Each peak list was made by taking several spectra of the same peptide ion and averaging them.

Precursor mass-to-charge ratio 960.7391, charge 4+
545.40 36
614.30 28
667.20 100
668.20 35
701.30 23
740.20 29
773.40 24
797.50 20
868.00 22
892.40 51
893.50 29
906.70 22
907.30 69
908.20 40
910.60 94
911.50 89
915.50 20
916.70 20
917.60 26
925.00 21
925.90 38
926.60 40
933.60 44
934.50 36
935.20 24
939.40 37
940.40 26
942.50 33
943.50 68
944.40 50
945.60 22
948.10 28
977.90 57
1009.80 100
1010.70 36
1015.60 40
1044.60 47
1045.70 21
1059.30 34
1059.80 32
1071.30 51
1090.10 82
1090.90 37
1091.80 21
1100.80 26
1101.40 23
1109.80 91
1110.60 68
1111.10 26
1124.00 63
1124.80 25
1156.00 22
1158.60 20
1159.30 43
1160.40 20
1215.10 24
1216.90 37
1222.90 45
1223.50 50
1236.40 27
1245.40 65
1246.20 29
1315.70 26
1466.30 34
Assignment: SIGTITHSIPAC(cam)IGDVTVNSQQLDKDRPASAFAVDR (0.90)
Chemical formula: C163H267N49O56S
Calculated mass: 3838.9272 Da
Share of listed intensity explained: 30%
Cleavages seen: 11 of 35
Fragment annotation: 740.20 y20^3+ | 773.40 y21^3+ | 797.50 b8 | 910.60 b9 | 915.50 y9-H2O | 933.60 y9 | 1009.80 y18^2+ | 1059.30 y19^2+ | 1090.10 y30^3+ | 1100.80 y20-H2O^2+ | 1109.80 y20^2+ | 1159.30 y21^2+ | 1216.90 y22^2+ | 1222.90 b35^3+ | 1245.40 y23^2+ | 1315.70 y12-NH3

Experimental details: Origin (species): Rattus norvegicus. Fragmentation = CID. Low-resolution MS/MS; allow 0.5 m/z on fragment masses.